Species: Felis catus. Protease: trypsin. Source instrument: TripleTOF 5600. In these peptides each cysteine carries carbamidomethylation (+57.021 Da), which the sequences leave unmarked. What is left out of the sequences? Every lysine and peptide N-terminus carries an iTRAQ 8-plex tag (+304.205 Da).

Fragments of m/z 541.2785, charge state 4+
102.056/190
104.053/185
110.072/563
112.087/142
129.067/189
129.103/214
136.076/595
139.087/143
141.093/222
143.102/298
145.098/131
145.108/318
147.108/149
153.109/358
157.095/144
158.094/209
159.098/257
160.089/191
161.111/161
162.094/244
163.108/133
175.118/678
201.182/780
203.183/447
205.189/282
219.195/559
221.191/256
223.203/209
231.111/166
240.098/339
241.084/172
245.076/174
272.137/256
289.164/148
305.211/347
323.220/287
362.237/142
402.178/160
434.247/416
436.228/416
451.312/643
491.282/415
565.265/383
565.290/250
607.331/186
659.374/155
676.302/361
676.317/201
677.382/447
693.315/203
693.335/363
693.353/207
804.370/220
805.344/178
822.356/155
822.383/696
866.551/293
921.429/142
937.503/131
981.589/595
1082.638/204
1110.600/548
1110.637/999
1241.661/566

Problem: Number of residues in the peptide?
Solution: Its length is 12 residues.

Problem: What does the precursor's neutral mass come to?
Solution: Neutral mass: 2161.085 Da; formula: (m/z − 1.00728) × 4.

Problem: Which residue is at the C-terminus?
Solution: That is arginine (R).

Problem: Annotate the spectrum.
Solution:
y1: 175.118
y2: 289.164
y3: 436.228
y4: 565.265
y5: 693.335
y6: 822.383
y7: 921.429
b1: 434.247
b2: 866.551
b3: 981.589
b4: 1110.637
b5: 1241.661
y1-17: 158.094
y2-17: 272.137
y5-17: 676.302
y6-18: 804.370
y6-17: 805.344
immonium E: 102.056
immonium M: 104.053
immonium R-17: 112.087
intact tag: 305.211

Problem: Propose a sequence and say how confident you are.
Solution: EKDEMVEQEFNR - firm

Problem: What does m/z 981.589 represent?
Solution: It is b3 at m/z 981.589: the first 3 residues (EKD), charge 1+.